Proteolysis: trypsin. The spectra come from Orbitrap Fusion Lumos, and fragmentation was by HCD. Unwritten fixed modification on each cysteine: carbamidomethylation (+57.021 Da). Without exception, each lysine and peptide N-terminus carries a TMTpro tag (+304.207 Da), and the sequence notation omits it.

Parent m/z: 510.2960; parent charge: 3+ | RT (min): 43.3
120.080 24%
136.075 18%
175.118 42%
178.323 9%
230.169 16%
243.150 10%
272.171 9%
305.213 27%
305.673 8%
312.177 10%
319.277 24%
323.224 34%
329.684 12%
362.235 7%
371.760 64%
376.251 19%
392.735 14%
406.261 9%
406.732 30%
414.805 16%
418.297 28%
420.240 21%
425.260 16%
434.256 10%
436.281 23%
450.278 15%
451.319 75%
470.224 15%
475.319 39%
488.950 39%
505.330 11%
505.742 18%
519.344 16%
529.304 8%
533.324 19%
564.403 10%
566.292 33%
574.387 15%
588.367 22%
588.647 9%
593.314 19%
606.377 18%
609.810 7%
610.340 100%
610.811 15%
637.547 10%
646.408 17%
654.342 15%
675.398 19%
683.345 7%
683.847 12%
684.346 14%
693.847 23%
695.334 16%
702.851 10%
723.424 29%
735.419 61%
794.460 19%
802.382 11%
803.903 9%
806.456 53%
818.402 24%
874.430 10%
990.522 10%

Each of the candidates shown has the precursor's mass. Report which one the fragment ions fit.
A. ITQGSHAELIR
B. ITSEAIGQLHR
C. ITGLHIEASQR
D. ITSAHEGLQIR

Chosen: B (ITSEAIGQLHR). Ion types: b and y; matched: 3 for A, 12 for B, 3 for C and 4 for D.

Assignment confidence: very strong
Peaks accounted for: 175.118 = y1; 312.177 = y2; 425.260 = y3; 610.340 = y5; 305.673 = y5++; 723.424 = y6; 794.460 = y7; 418.297 = b1; 519.344 = b2; 606.377 = b3; 735.419 = b4; 806.456 = b5; 593.314 = y5-NH3; 588.367 = b3-H2O; 305.213 = whole tag